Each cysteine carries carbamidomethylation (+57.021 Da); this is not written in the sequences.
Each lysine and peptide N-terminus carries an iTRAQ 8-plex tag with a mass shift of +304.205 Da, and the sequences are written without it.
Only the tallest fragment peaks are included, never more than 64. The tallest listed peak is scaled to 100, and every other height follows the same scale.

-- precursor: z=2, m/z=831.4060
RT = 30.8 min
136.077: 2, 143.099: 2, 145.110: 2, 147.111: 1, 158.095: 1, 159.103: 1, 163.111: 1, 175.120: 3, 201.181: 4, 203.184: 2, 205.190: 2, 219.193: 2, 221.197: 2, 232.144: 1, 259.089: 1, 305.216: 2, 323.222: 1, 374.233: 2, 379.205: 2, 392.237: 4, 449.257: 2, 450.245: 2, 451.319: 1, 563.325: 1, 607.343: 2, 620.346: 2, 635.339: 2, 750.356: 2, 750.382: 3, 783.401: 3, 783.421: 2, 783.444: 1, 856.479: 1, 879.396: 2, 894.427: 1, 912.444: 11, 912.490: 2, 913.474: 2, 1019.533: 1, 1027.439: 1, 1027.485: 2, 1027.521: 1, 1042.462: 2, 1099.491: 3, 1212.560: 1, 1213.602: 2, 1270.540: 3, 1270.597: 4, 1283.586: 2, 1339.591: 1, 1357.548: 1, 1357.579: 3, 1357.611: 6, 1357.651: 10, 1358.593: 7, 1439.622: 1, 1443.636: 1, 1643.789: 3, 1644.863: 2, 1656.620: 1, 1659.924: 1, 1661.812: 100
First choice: SGWDEYGIAFGR - 0.99
Elemental formula: C69[13C]7H108N19[15N]O22; Calculated mass: 1660.8152 Da; Residues whose order the peaks leave open: none
Fragment assignments:
175.120 y1
232.144 y2
379.205 y3
450.245 y4
563.325 y5
620.346 y6
783.421 y7
912.444 y8
1027.485 y9
1270.597 y11
392.237 b1
449.257 b2
635.339 b3
750.382 b4
879.396 b5
1042.462 b6
1099.491 b7
1212.560 b8
1283.586 b9
158.095 y1-NH3
894.427 y8-H2O
607.343 a3
1661.812 prec
136.077 Y immonium

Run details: Sample species: Arachis hypogaea. Sample conditions: run type: fraction series; material: shell; extract: high-pH reversed-phase peptide fraction; itraq channels: mixed treatment conditions. Protein digestion was performed with trypsin. Mass spectrometer used: TripleTOF 5600.